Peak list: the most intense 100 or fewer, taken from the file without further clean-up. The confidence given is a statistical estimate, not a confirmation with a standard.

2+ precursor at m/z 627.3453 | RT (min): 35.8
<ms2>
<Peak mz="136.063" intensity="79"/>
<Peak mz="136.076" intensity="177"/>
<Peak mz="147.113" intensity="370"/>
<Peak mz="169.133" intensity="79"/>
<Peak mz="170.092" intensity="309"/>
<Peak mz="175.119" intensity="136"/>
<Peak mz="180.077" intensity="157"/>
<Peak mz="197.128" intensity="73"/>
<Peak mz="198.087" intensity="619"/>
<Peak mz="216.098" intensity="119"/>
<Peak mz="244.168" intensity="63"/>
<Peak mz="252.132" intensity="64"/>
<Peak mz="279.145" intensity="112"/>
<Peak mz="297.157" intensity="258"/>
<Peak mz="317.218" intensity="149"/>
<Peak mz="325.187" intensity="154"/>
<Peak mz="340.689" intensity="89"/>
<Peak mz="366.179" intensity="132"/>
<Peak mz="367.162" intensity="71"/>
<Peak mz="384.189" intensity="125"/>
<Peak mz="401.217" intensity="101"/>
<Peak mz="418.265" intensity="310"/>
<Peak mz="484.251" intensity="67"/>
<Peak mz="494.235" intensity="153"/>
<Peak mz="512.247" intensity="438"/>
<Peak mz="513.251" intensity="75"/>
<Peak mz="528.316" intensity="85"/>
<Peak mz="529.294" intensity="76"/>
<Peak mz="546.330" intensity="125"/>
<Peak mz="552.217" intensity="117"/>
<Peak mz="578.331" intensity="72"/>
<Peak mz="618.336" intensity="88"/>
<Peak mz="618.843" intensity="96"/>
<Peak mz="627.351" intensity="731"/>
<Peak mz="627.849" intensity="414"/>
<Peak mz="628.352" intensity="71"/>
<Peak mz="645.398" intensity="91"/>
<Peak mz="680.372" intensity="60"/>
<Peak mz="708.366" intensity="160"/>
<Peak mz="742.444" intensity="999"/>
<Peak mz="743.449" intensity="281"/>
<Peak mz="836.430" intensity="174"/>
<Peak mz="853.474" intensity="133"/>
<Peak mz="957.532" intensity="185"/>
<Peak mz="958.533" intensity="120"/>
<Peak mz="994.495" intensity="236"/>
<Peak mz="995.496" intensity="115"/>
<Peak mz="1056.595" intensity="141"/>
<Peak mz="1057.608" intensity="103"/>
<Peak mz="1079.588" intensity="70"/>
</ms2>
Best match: QS(-18.01)VSQPVQTGLK [0.90]
Modifications: dehydration on S2
Formula: C54H92N16O18
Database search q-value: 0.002
Measured neutral mass: 1252.676 Da
Order not shown by the fragments: Q1-S2
Matched peaks:
y1: 147.113
y3: 317.218
y4: 418.265
y5: 546.330
y6: 645.398
y7: 742.444
y9: 957.532
y10: 1056.595
b2: 198.087
b3: 297.157
b4: 384.189
b5: 512.247
b7: 708.366
b8: 836.430
b10: 994.495
y5-H2O: 528.316
y5-NH3: 529.294
y8-NH3: 853.474
b2-H2O: 180.077
b3-H2O: 279.145
b4-H2O: 366.179
b4-NH3: 367.162
b5-H2O: 494.235
a2: 170.092
a5: 484.251
a7: 680.372
precursor-H2O 2+: 618.336
precursor-NH3 2+: 618.843
int PV-CO: 169.133
int PV: 197.128
int SQ: 216.098
int QPV: 325.187
b5 13C: 513.251
y7 13C: 743.449
y9 13C: 958.533
b10 13C: 995.496

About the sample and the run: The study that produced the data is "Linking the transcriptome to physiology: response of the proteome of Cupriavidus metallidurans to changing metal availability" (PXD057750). Origin (species): Cupriavidus metallidurans CH34. Recorded for this sample: medium: Tris-buffered mineral salt medium with sodium gluconate. The peptides result from digestion with trypsin. Instrument used: Orbitrap Exploris 480. Fragmentation used: HCD.